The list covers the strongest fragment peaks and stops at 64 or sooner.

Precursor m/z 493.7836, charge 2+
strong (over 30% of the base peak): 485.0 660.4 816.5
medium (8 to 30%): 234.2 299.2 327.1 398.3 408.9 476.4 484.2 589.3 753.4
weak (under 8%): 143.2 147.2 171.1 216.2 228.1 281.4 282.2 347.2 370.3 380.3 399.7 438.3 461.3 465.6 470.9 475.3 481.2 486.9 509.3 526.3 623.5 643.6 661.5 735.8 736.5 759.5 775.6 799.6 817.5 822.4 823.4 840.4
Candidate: GLGVAQNLSK
Certainty: near certain
Also possible: none close
Modified residues: none; Share of listed intensity explained: 86%; Cleavages seen: 8 of 9; Order not fixed by the main ion series: G1-L2
Peak assignments:
  660.4 y6
  816.5 y8
  485.0 parent-H2O(2+)
  327.1 b4
  589.3 y5
  299.2 a4
  408.9 y8(2+)
  753.4 b8
  234.2 y2
  398.3 b5
  461.3 y4
  759.5 y7
  228.1 b3
  736.5 b8-NH3
  840.4 b9
  370.3 a5
  171.1 b2
  661.5 y6 13C
  143.2 a2
  509.3 b6-NH3
  823.4 b9-NH3
  526.3 b6
  347.2 y3
  817.5 y8 13C
  822.4 b9-H2O

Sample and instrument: In terms of species, the sample is from Bacteroides thetaiotaomicron. Bacteroides thetaiotaomicron strain 3731 was grown on seaweed-derived carrageenan or galactose as the sole carbon source, in triplicate. Soluble, secreted and membrane proteomes were enriched and analysed by LC-MS/MS to find proteins used in seaweed polysaccharide degradation. Proteins were proteolysed with trypsin. The mass spectrometer used was LTQ Orbitrap Classic, with CID as the fragmentation method. Fragment m/z values are accurate only to about 0.5.